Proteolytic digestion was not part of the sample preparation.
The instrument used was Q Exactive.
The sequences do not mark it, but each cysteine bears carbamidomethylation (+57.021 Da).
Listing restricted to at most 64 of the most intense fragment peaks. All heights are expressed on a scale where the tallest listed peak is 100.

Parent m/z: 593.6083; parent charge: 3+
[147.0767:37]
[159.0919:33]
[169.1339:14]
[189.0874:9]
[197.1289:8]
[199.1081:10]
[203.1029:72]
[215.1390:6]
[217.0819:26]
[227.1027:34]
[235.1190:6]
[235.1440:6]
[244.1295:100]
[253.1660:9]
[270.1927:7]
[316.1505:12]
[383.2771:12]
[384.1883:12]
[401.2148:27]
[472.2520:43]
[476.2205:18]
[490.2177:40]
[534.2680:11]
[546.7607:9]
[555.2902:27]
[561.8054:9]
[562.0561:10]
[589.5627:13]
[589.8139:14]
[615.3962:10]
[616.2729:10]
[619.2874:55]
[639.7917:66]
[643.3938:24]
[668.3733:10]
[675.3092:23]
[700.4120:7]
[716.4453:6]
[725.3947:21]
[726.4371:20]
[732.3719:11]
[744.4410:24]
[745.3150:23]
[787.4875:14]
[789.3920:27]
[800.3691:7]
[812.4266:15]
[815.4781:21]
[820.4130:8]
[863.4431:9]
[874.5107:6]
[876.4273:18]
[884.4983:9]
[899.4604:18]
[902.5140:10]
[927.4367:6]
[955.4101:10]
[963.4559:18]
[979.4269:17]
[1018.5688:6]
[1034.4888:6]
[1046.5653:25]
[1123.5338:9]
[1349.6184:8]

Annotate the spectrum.
147.0767 [y(1)]; 244.1295 [y(2)]; 217.0819 [b(2)]; 316.1505 [b(3)]; 616.2729 [b(5)]; 745.3150 [b(6)]; 979.4269 [b(8)]; 490.2177 [b(8)²⁺]; 546.7607 [b(9)²⁺]; 639.7917 [b(11)²⁺]; 1349.6184 [b(12)]; 675.3092 [b(12)²⁺]; 227.1027 [y(2)-NH3]; 189.0874 [a(2)]; 534.2680 [int. PHIAD]; 159.0919 [imm(W)]

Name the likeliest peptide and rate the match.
{"SEVYHEPHIADAWPQ": 0.99}